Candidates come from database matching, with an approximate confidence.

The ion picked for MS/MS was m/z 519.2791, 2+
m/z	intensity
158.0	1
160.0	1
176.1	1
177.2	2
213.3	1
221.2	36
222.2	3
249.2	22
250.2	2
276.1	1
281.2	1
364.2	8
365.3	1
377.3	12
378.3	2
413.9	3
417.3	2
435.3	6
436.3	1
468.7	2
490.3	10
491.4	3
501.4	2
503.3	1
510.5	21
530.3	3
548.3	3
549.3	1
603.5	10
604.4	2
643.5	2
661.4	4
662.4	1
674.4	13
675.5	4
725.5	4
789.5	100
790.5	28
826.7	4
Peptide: TFDAILTEK, probability 99%
Modifications: none
Elemental formula: C47H76N10O16
Calculated monoisotopic mass: 1036.5441 Da
Error: -0.4 ppm
Explained intensity: 90%
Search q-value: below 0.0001
Neutral mass: 1036.544 Da
Residues whose order the peaks leave open: T1-F2, T7-K9
Identified fragments: a2 221.2 | b2 249.2 | b3 364.2 | b3 iso1 365.3 | y3 377.3 | y3 iso1 378.3 | b4 435.3 | b4 iso1 436.3 | y4 490.3 | y4 iso1 491.4 | parent-H2O 2+ 510.5 | b5-H2O 530.3 | b5 548.3 | b5 iso1 549.3 | y5 603.5 | y5 iso1 604.4 | b6 661.4 | b6 iso1 662.4 | y6 674.4 | y6 iso1 675.5 | y7 789.5 | y7 iso1 790.5

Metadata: Species listed for the study: Bathymodiolus thermophilus and Bathymodiolus azoricus. Recorded for this sample: material: gill tissue. Cleaved with trypsin. Fragments were measured at unit resolution, so match them within 0.5 m/z.